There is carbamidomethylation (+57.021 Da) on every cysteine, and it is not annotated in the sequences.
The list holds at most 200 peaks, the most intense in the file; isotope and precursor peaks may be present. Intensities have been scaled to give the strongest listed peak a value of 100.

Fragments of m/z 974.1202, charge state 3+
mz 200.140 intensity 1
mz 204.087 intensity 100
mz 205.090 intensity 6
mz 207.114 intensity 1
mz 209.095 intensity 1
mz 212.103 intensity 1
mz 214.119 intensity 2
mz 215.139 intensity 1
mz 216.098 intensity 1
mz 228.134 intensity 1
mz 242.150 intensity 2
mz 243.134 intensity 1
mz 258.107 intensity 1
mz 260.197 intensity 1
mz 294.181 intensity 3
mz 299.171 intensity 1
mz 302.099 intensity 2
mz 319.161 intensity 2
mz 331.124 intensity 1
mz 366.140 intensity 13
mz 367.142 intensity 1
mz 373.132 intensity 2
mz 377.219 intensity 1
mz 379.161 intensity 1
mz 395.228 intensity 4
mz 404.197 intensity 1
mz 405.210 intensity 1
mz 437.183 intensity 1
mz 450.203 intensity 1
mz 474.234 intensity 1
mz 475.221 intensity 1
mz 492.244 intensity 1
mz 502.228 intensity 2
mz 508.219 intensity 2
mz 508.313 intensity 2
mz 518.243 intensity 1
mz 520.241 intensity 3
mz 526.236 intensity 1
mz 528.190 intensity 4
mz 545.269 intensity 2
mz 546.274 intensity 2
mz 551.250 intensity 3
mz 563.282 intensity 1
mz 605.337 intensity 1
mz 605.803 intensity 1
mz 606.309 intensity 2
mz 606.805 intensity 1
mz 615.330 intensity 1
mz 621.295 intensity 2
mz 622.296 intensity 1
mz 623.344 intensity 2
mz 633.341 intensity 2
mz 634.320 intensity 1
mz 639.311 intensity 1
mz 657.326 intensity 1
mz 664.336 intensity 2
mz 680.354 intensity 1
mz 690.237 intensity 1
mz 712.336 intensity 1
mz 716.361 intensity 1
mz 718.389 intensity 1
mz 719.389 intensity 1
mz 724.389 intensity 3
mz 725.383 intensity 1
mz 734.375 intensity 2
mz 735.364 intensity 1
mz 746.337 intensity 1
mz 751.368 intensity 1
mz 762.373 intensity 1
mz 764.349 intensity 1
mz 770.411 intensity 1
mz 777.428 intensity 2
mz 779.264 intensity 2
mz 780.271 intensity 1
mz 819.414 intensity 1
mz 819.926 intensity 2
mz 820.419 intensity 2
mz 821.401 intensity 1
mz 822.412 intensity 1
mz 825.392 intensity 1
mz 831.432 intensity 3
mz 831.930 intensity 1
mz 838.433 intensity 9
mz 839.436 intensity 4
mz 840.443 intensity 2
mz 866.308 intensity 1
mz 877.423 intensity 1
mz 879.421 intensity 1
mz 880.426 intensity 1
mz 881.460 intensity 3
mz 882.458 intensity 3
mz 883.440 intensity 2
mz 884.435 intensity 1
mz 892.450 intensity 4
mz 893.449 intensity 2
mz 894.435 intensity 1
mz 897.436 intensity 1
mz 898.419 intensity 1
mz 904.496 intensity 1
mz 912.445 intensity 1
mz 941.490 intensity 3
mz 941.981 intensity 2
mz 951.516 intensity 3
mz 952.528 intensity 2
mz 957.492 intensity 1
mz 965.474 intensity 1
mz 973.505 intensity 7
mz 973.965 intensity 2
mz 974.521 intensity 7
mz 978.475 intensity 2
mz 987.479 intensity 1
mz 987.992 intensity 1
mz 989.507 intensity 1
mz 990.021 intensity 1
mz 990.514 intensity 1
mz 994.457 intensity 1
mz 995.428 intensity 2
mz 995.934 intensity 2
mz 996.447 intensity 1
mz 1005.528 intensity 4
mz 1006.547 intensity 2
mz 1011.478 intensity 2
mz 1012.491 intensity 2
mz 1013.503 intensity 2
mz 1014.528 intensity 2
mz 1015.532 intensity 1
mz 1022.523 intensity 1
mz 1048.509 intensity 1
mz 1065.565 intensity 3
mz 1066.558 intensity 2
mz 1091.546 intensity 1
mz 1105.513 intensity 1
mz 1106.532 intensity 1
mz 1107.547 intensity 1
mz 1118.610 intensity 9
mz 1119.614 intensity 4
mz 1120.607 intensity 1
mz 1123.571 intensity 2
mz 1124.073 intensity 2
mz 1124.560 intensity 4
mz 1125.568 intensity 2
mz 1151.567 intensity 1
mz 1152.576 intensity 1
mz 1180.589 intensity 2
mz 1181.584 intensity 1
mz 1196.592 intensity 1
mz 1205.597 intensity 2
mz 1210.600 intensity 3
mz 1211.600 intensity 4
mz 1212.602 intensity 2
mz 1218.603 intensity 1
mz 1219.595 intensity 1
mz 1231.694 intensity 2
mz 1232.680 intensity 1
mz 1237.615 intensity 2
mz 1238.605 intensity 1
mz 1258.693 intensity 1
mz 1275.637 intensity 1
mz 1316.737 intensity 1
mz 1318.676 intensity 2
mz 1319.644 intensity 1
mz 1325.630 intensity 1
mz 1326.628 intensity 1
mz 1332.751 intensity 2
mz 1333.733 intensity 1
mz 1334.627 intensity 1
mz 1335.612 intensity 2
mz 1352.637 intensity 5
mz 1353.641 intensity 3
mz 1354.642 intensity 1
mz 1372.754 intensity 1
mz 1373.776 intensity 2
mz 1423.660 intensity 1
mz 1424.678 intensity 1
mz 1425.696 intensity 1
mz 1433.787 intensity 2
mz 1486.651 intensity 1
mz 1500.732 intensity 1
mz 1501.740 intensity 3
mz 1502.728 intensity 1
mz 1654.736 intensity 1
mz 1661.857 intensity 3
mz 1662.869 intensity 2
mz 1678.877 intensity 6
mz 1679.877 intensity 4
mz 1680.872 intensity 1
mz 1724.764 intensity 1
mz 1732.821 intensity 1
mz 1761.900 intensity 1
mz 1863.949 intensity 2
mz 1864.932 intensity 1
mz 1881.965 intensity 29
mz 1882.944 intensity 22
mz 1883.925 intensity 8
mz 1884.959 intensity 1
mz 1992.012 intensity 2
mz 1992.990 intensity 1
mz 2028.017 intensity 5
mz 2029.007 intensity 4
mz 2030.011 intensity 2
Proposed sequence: MN[+1241.4545]TTILLDIITMGDK
Posterior probability: 90%
Chemical formula: C120H206N20O58S2; Theoretical neutral mass: 2919.3226 Da; Error: +5.5 ppm; Bonds covered: 11 of 14; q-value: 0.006; Protein: Uncharacterized protein (PSYICH_LOCUS2983, A0A9P0CMK9); Residues: 42-56; Organism: Psylliodes chrysocephalus; Precursor neutral mass: 2919.339 Da
Ion assignments:
* 204.087 = HexNAc
* 1881.965 = Y1
* 366.140 = HexHexNAc
* 1118.610 = y10
* 1678.877 = Y0
* 205.090 = HexNAc isotope
* 2028.017 = Y1+Fuc
* 528.190 = Hex2HexNAc
* 892.450 = y8
* 1679.877 = Y0 isotope
* 2029.007 = Y1+Fuc isotope
* 1119.614 = y10 isotope
* 1005.528 = y9
* 551.250 = y5
* 941.490 = Y1++
* 1231.694 = y11
* 664.336 = y6
* 1433.787 = y13
* 777.428 = y7
* 1332.751 = y12
* 2030.011 = Y1+Fuc 2nd isotope
* 1014.528 = Y1+Fuc++
* 893.449 = y8 isotope
* 319.161 = y3
* 367.142 = HexHexNAc isotope
* 450.203 = y4
* 215.139 = internal-TI
* 1680.872 = Y0 2nd isotope
* 216.098 = internal-NT
* 1120.607 = y10 2nd isotope

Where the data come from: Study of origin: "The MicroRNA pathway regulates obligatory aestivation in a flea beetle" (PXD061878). Derived from Psylliodes chrysocephalus. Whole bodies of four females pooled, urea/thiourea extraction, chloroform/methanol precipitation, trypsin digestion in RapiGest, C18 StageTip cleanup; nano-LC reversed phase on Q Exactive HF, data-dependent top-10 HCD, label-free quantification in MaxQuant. Recorded for this sample: material: whole body, adult females (pool of 4). Enzyme used for proteolysis: trypsin. These are HCD spectra.